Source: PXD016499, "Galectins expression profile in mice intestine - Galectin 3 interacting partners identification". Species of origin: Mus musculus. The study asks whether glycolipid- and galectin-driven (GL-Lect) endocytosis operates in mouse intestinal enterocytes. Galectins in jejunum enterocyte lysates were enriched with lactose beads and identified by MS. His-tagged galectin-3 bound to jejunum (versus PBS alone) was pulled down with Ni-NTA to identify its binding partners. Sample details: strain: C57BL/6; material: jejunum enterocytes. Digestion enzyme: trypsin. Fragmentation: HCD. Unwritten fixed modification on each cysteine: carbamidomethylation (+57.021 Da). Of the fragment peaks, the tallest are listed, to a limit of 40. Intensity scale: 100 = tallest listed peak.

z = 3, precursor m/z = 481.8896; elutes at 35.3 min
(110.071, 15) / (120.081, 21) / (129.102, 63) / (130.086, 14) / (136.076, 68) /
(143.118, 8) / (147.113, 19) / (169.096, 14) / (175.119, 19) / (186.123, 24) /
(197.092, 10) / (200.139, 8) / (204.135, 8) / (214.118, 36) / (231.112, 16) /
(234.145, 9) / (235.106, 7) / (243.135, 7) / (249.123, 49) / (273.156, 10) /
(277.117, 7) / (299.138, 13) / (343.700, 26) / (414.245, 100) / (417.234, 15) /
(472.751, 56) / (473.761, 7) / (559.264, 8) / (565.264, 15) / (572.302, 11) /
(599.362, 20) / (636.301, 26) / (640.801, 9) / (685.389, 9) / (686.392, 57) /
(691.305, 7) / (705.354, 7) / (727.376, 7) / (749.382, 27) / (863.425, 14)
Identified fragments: 147.11 -> y1+ +K, 234.15 -> y2+ +S, 727.38 -> y6+, 559.26 -> y9++ +DFQ, 640.80 -> y10++ +Y, 129.10 -> y1-H2O+, 130.09 -> y1-NH3+, 572.30 -> y5-H2O+, 299.14 -> a2+, 110.07 -> immonium H, 120.08 -> immonium F, 136.08 -> immonium Y
Interpretation: YYDFQHQEVSK
Match confidence: 99%
Alternatives: none in contention
Chemical formula: C66H90N16O21; Share of listed intensity explained: 30%; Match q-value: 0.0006; Protein's organism: Mus musculus; Neutral mass: 1442.647 Da
Looks chimeric with: VNLAM(ox)DVGK, charge 2, m/z 481.75; its peaks: 204.14 -> y2+, 214.12 -> b2+, 565.26 -> y5+, 636.30 -> y6+, 749.38 -> y7+, 863.43 -> y8+